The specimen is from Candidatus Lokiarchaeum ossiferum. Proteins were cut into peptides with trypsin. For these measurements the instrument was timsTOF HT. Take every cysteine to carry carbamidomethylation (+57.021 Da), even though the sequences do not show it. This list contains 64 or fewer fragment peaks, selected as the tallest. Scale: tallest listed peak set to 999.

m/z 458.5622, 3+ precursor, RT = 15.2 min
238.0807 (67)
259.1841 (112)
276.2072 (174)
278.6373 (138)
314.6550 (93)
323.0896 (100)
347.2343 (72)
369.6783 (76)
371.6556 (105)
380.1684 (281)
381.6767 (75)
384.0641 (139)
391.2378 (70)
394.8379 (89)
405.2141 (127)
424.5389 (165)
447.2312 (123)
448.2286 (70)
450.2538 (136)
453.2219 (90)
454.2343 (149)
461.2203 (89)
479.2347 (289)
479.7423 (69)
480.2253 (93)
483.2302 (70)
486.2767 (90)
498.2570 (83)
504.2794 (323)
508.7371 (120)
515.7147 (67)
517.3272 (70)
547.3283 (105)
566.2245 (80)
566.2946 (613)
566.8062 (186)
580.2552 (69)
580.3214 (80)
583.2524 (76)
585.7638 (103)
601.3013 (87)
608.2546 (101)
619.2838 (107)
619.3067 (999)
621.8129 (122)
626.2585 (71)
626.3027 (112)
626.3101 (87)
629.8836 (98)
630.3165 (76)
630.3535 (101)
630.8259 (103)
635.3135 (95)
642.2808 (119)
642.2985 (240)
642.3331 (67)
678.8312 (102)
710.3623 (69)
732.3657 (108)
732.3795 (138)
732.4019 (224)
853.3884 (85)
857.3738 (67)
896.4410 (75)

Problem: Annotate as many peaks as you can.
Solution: 504.28 [y4]; 619.31 [y5 +N(deam)]; 732.38 [y6 +L]; 448.23 [y7++ +Y]; 566.29 [y9++ +HV]; 630.32 [y10++ +Q]; 380.17 [b3 +NQH]; 479.23 [b4 +V]; 642.30 [b5 +Y]; 486.28 [y4-H2O]; 601.30 [y5-H2O]; 621.81 [y10-NH3++]; 461.22 [b4-H2O]; 369.68 [b6-NH3++]; 853.39 [b7-NH3]

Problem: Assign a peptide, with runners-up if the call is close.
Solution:
- NQHVYLN(deam)NDKK 95%

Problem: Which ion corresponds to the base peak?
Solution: The identity of the m/z 619.3067 peak is y5: the last 5 residues (NNDKK), charge 1+.

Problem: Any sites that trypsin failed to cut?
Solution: After K10; 1 in total.